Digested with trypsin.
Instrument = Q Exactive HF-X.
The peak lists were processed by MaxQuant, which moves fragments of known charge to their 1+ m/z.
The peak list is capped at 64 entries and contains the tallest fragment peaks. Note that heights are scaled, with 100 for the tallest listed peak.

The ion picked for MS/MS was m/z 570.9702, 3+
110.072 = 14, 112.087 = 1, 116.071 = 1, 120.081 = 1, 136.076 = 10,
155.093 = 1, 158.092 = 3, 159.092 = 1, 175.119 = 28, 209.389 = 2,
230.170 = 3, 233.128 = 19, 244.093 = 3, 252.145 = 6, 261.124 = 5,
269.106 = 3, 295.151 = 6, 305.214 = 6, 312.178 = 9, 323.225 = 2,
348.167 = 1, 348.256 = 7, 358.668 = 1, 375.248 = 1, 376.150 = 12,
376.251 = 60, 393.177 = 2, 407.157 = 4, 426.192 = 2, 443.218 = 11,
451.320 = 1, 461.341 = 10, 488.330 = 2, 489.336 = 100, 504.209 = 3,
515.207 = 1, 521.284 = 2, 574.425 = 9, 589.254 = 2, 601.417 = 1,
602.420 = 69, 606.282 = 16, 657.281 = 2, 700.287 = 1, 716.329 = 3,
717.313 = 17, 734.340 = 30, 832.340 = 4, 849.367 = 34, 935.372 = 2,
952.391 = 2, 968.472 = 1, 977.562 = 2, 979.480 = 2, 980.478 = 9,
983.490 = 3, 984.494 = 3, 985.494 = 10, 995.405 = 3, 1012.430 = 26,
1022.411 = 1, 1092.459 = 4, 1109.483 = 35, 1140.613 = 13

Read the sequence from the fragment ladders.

Converting the precursor at m/z 570.9702 (3+) to neutral mass gives 1709.889 Da.

y ladder, starting at 19.018 for water plus a proton, read from the C-terminus:
y1 175.119: +156.101 = R
y2 312.178: +137.059 = H
y3 443.218: +131.040 = M
y4 606.282: +163.064 = Y
y5 734.340: +128.058 = Q
y6 849.367: +115.027 = D
y7 1012.430: +163.063 = Y
y8 1109.483: +97.053 = P
From the last y ion up to MH+: 601.41 = an unresolved gap

Take a proton (1.007) as the start and read the b series from the N-terminus:
b1 376.251: +375.244 = A with the terminal +304.21
b2 489.336: +113.085 = L/I
b3 602.420: +113.084 = L/I
b? 977.562: +375.142 = an unresolved gap

The assignment is [TMTpro]-ALLPYDQYMHR, and calculation gives its mass as 1709.888 Da. Note that the steps do not separate L from I.

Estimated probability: 99%
Annotation:
175.12  y(1)
312.18  y(2)
443.22  y(3)
606.28  y(4)
734.34  y(5)
849.37  y(6)
1012.43  y(7)
1109.48  y(8)
376.25  b(1)
489.34  b(2)
602.42  b(3)
977.56  b(6)
158.09  y(1)-NH3
295.15  y(2)-NH3
426.19  y(3)-NH3
589.25  y(4)-NH3
717.31  y(5)-NH3
832.34  y(6)-NH3
995.41  y(7)-NH3
1092.46  y(8)-NH3
348.26  a(1)
461.34  a(2)
574.43  a(3)
233.13  internal PY-CO
244.09  internal DQ
261.12  internal PY
269.11  internal MH
376.15  internal PYD
407.16  internal YDQ
504.21  internal PYDQ
110.07  immonium H
112.09  immonium R-NH3
136.08  immonium Y
305.21  tag ion